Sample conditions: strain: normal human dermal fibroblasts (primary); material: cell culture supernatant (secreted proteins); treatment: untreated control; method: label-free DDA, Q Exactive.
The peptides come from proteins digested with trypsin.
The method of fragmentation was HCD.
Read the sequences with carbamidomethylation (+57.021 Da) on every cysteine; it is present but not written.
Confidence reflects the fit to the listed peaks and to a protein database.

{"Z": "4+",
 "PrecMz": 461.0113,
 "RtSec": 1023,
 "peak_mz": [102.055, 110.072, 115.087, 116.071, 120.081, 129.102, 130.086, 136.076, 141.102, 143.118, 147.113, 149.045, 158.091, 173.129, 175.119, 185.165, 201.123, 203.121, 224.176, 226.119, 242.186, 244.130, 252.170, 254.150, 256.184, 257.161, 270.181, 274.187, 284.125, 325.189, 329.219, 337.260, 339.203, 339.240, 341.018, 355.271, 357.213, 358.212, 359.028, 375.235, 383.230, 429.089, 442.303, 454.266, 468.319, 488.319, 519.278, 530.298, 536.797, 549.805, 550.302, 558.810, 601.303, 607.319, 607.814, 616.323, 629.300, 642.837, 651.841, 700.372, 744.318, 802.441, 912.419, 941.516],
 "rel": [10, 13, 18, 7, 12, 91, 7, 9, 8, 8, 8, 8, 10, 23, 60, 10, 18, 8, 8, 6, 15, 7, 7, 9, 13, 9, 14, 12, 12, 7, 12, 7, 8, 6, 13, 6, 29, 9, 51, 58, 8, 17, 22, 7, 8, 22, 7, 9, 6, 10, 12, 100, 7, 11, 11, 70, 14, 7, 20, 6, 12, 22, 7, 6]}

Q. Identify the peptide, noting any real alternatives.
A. LKLSPADGTRGQEITVR
Estimated probability: 0.98
Lower-ranked matches: none

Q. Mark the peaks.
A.
102.055	imm E
158.091	y1-NH3
173.129	int LS-CO
175.119	y1
201.123	int LS
224.176	b2-H2O
242.186	b2
257.161	y2-NH3
270.181	b5(2+)
274.187	y2
284.125	int PAD
329.219	int KLS
337.260	b3-H2O
355.271	b3
358.212	y3-NH3
375.235	y3
442.303	b4
488.319	y4
530.298	y9(2+)
549.805	y10-H2O(2+)
550.302	y10-NH3(2+)
558.810	y10(2+)
607.319	y11-H2O(2+)
607.814	y11-NH3(2+)
616.323	y11(2+)
642.837	y12-H2O(2+)
651.841	y12(2+)
700.372	y13(2+)
802.441	y7
941.516	y8-NH3

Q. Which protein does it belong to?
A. Collagen alpha-1(XII) chain (COL12A1, Q99715), residues 2235 to 2251.

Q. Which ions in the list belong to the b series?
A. b2, b3, b4 and b5.

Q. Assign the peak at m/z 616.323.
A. At m/z 616.323: y11(2+), corresponding to the last 11 residues (DGTRGQEITVR), charge 2+.

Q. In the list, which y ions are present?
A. y1, y2, y3, y4, y7, y9, y10, y11, y12 and y13.